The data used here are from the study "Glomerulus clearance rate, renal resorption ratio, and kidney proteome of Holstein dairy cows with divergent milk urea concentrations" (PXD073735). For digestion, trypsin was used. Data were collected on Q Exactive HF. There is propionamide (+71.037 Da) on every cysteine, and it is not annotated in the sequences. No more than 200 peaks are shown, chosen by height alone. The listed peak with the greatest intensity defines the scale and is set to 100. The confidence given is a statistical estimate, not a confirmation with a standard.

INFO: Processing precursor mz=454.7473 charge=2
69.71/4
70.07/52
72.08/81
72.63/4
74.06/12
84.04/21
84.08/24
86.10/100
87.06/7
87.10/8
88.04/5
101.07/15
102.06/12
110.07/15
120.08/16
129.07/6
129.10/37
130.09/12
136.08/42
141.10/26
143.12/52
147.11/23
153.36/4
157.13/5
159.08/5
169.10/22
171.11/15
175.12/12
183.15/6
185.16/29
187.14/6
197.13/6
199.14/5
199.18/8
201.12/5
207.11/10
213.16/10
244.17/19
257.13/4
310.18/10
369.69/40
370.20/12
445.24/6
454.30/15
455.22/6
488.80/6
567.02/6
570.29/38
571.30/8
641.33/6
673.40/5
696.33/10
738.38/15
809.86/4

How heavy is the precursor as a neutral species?
907.480 Da, i.e. (m/z − 1.00728) × 2.

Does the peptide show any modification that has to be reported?
No, none.

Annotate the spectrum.
V immonium 72.08, a2 143.12, P immonium 70.07, Y immonium 136.08, y6++ 369.69, y4 570.29, y1-H2O 129.10, internal PA-CO 141.10, K-NH3 immonium 84.08, y1 147.11, internal PA 169.10, y6 738.38, b2 171.11, y1-NH3 130.09, y6++ iso1 370.20, y2 310.18, y4 iso1 571.30, y3-H2O 455.22, y5 641.33, internal VP 197.13

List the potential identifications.
AVPAPYYK (prob. 99%)

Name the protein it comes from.
TRPM8 channel-associated factor 2 (TCAF2, A6QLU7), residues 633 to 640.

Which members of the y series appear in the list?
y1, y2, y4, y5 and y6.

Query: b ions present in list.
b2.

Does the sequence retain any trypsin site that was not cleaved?
Zero.